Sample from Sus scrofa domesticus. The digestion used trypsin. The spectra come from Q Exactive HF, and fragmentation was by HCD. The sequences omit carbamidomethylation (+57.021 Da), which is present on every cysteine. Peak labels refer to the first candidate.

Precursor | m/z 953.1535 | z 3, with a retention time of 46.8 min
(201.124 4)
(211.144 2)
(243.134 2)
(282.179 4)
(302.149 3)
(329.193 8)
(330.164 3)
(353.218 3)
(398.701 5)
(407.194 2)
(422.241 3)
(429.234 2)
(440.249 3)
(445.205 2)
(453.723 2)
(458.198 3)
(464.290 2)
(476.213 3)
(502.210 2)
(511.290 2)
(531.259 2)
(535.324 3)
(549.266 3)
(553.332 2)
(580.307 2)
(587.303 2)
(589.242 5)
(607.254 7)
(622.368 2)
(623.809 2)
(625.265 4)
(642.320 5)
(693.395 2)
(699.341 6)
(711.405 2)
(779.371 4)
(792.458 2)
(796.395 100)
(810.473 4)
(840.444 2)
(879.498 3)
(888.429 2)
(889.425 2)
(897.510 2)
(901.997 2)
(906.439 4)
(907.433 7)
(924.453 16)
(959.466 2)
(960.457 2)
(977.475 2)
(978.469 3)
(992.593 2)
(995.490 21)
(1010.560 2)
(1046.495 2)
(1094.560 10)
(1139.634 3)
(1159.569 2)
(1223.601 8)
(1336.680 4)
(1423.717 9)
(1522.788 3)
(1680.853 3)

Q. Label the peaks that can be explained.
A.
y3 +GPR: 329.193
y6 +PSE: 642.320
y7 +G: 699.341
y8 +P: 796.395
y8 2+: 398.701
y9 +Q: 924.453
y10 +A: 995.490
y11 +V: 1094.560
y12 +E: 1223.601
y13 +L: 1336.680
y14 +S: 1423.717
y15 +V: 1522.788
y17 +SA: 1680.853
b4: 407.194
b6 +SM: 625.265
b9 +PLA: 906.439
b10 +A: 977.475
y8-NH3: 779.371
y9-NH3: 907.433
y9-H2O 2+: 453.723
y10-NH3: 978.469
b3-H2O: 302.149
b5-H2O: 476.213
b6-H2O: 607.254
b9-H2O: 888.429
b10-H2O: 959.466
b11-H2O: 1046.495
int(SI): 201.124
int(PL): 211.144
int(LE): 243.134
int(PLA): 282.179
int(SLE): 330.164
int(PLAA): 353.218
int(VSLE): 429.234
int(PLAAS): 440.249
int(PLAASI): 553.332
b9-H2O iso1: 889.425

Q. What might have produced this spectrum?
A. ATFSSMPLAASISAVSLEVAQPGPSEGPR
How sure: 99%
Also possible: -

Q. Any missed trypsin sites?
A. Missed cleavages: none.

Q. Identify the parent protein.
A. Basement membrane-specific heparan sulfate proteoglycan core protein (A0A481BCW8), residues 1499 to 1527 (not unique: other genes encoding it, 14).